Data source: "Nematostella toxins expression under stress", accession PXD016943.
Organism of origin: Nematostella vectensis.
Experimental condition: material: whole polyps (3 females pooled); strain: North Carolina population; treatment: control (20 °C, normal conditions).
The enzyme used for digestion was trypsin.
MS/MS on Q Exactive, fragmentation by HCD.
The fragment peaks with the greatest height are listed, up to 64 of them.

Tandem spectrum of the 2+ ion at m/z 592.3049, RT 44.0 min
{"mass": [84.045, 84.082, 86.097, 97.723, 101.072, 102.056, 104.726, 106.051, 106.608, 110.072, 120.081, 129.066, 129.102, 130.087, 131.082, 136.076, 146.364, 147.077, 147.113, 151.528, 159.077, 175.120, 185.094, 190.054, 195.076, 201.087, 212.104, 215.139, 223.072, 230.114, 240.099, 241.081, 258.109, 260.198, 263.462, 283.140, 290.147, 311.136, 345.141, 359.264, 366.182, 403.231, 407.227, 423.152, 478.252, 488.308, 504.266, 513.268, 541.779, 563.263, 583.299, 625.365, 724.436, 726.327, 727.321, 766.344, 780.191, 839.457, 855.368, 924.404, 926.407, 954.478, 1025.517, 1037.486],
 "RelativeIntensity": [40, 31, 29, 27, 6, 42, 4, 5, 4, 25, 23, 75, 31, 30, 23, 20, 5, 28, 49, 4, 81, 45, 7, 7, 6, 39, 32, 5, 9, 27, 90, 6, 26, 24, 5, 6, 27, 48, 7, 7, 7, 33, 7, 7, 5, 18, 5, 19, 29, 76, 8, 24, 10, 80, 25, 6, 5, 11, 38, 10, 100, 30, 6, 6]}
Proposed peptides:
1. TGADDVHEVLK | 99%
Modified residues: none; Chemical formula: C50H82N14O19; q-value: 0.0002; Source protein: Transgelin (NEMVEDRAFT_v1g161196, A7RPC0); Position in protein: 47-57; Taxon: Nematostella vectensis
Peak labels: 84.045 [immonium E-H2O] | 84.082 [immonium K-NH3] | 86.097 [immonium L/I] | 102.056 [immonium E] | 110.072 [immonium H] | 129.102 [y1-H2O+] | 130.087 [y1-NH3+] | 131.082 [a2+] | 147.113 [y1+] | 159.077 [b2+] | 212.104 [b3-H2O+] | 230.114 [b3+] | 260.198 [y2+] | 345.141 [b4+] | 359.264 [y3+] | 488.308 [y4+] | 504.266 [y9-H2O++] | 513.268 [y9++] | 541.779 [y10++] | 583.299 [prec-H2O++] | 625.365 [y5+] | 724.436 [y6+] | 839.457 [y7+] | 924.404 [b9+] | 954.478 [y8+] | 1025.517 [y9+] | 1037.486 [b10+]